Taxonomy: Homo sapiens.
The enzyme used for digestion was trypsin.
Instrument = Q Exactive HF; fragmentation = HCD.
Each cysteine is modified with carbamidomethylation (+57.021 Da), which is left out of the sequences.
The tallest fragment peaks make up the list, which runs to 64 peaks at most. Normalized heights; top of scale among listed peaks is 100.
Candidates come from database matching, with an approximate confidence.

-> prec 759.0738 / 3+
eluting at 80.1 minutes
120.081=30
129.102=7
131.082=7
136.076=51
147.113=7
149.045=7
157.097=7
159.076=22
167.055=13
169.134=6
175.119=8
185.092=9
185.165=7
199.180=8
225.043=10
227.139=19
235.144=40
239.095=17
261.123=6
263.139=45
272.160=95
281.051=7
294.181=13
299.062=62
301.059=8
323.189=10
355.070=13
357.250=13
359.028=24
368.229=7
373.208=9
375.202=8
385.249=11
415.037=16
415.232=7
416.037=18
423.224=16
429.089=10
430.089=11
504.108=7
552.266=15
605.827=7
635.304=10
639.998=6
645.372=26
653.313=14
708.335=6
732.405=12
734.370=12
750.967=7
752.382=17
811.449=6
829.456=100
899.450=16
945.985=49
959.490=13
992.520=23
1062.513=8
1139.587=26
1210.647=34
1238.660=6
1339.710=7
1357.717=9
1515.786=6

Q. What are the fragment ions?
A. [(175.119, "y1"), (645.372, "y5"), (323.189, "y5++"), (732.405, "y6"), (829.456, "y7"), (415.232, "y7++"), (992.520, "y8"), (1139.587, "y9"), (1238.660, "y10"), (1339.710, "y11"), (945.985, "y16++"), (159.076, "b2"), (272.160, "b3"), (385.249, "b4"), (368.229, "y3-NH3"), (811.449, "y7-H2O"), (131.082, "a2"), (357.250, "a4"), (157.097, "internal-PS-CO"), (185.092, "internal-PS"), (261.123, "internal-YP"), (294.181, "internal-PPV"), (423.224, "internal-PPVE"), (552.266, "internal-PPVEE"), (653.313, "internal-PPVEET"), (120.081, "F immonium"), (136.076, "Y immonium")]

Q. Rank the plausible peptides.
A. SALIPPVEETVFYPSPYPIR
Match confidence: firm, 99%

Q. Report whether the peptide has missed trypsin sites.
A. Zero.

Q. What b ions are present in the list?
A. b2, b3 and b4.

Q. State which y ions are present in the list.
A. y1, y5, y6, y7, y8, y9, y10, y11 and y16.

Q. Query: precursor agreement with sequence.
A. The computed m/z is 759.0718; the error is therefore +2.6 ppm.